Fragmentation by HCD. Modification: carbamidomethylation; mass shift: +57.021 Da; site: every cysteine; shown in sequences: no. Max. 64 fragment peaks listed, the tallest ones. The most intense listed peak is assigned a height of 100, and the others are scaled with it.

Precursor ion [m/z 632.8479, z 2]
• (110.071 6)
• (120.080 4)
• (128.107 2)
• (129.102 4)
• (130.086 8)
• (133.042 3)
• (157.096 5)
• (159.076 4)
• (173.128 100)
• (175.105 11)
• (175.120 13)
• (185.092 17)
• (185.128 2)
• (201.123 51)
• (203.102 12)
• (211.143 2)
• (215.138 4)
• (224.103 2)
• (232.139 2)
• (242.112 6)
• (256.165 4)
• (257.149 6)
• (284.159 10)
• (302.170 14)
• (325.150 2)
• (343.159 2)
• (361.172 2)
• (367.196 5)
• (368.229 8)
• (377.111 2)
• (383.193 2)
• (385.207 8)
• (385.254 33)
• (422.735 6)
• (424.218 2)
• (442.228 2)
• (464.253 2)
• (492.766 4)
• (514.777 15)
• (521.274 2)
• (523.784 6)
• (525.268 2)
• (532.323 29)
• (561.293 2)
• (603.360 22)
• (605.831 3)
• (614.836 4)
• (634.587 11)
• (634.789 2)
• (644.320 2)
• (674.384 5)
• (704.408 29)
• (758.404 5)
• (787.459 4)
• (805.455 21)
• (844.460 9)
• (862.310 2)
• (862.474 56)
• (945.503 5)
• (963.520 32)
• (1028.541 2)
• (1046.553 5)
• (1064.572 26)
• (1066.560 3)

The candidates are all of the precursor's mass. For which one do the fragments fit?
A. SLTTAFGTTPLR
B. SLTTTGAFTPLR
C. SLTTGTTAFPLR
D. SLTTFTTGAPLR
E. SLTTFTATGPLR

Option C. Counting the matched b and y ions gives 7 for A, 9 for B, 11 for C, 7 for D and 7 for E.

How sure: 0.99
Matched peaks: immonium F at 120.080; TG internal at 159.076; a_2 at 173.128; y_1 at 175.120; TT-H2O internal at 185.092; b_2 at 201.123; TT internal at 203.102; PL internal at 211.143; LT internal at 215.138; b_3-H2O at 284.159; b_3 at 302.170; TTGT internal at 361.172; y_3-NH3 at 368.229; b_4-H2O at 385.207; y_3 at 385.254; y_8-H2O²⁺ at 422.735; b_5-H2O at 442.228; y_10-H2O²⁺ at 523.784; y_4 at 532.323; y_5 at 603.360; b_7-H2O at 644.320; y_6 at 704.408; y_7 at 805.455; y_8-H2O at 844.460; y_8 at 862.474; y_9 at 963.520; y_10-H2O at 1046.553; y_10 at 1064.572